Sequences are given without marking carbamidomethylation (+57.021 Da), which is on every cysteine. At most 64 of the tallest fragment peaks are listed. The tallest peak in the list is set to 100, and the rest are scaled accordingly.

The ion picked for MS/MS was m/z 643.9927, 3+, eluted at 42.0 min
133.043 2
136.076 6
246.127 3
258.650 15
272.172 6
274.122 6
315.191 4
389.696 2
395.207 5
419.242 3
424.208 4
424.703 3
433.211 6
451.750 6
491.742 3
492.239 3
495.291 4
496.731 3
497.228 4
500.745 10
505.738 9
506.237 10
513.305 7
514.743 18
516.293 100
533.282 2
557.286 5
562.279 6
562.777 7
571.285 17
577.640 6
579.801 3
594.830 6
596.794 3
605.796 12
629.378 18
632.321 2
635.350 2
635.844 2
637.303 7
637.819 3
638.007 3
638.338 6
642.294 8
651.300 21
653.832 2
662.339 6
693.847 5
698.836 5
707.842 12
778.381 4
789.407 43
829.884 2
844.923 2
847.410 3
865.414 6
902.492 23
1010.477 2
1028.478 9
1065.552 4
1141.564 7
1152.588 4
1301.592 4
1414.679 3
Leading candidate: LQHSPSQSYLCIPFPR
Confidence: 0.99
Elemental formula: C87H132N24O24S; Matched intensity: 79%; Backbone bonds with an ion: 8 of 15; Residues whose order the peaks leave open: L1-Q7, P15-R16
Annotation: 133.043 imm(C(cam)); 136.076 imm(Y); 246.127 int LC-CO; 258.650 y4 2+; 272.172 y2; 274.122 int LC; 315.191 y5 2+; 389.696 b7 2+; 395.207 y6 2+; 419.242 y3; 424.208 b8-H2O 2+; 424.703 b8-NH3 2+; 433.211 b8 2+; 451.750 y7 2+; 505.738 b9-H2O 2+; 506.237 b9-H2O 2+ isotope; 514.743 b9 2+; 516.293 y4; 533.282 y8 2+; 562.279 b10-H2O 2+; 562.777 b10-NH3 2+; 571.285 b10 2+; 629.378 y5; 632.321 b6-H2O; 642.294 b11-H2O 2+; 651.300 b11 2+; 698.836 b12-H2O 2+; 707.842 b12 2+; 778.381 b7; 789.407 y6; 847.410 b8-H2O; 865.414 b8; 902.492 y7; 1010.477 b9-H2O; 1028.478 b9; 1065.552 y8; 1141.564 b10; 1152.588 y9; 1301.592 b11; 1414.679 b12

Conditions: The sample: run type: standard. The fragmentation method was HCD. The sample consists of synthetic peptides.